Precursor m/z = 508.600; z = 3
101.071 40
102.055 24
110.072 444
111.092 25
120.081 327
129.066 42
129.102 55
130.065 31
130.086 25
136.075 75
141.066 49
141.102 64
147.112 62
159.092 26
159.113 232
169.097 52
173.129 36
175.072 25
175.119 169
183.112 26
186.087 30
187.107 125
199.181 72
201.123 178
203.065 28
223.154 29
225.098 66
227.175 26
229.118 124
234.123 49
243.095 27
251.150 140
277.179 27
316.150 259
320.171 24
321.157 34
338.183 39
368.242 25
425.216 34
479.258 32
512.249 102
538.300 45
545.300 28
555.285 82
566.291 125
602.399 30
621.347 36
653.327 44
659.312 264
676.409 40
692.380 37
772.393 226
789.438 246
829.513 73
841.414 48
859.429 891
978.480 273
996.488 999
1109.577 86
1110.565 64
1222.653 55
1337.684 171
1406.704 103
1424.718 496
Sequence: VSDILHSIFSSYR (prob. 0.99)
Modifications: none; Elemental formula: C69H106N18O21; Intensity explained: 82%; Source protein: Importin-5 (kpnb3, B8JHR9); Neutral mass: 1522.778 Da; Order not fixed by the main ion series: none
Annotated peaks: 996.49 -> y8, 859.43 -> y7, 1424.72 -> y12, 110.07 -> immonium H, 120.08 -> immonium F, 978.48 -> y8-H2O, 659.31 -> y5, 316.15 -> int(SDI), 159.11 -> a2, 772.39 -> y6, 201.12 -> int(SI), 1337.68 -> y11, 175.12 -> y1, 251.15 -> int(LH), 187.11 -> b2, 229.12 -> int(DI), 1406.70 -> y12-H2O, 512.25 -> y4, 1109.58 -> y9, 555.29 -> y9^2, 136.08 -> immonium Y, 199.18 -> int(IL-CO), 225.10 -> int(HS), 1222.65 -> y10, 169.10 -> b2-H2O, 841.41 -> y7-H2O, 338.18 -> y2, 173.13 -> int(SI-CO), 321.16 -> y2-NH3, 425.22 -> y3, 479.26 -> int(DILH), 223.15 -> int(LH-CO), 203.07 -> int(SD), 227.18 -> int(IL), 183.11 -> int(SI-H2O), 175.07 -> int(SS), 320.17 -> y2-H2O

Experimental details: The sample originates from Danio rerio. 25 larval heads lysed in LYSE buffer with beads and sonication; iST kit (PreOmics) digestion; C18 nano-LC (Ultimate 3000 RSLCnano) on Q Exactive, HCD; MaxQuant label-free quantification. Recorded for this sample: material: larval heads. Enzyme used for proteolysis: trypsin. The instrument used was Q Exactive. These are deconvoluted peaks, so an ion of higher charge, the precursor included, can appear at its 1+ m/z.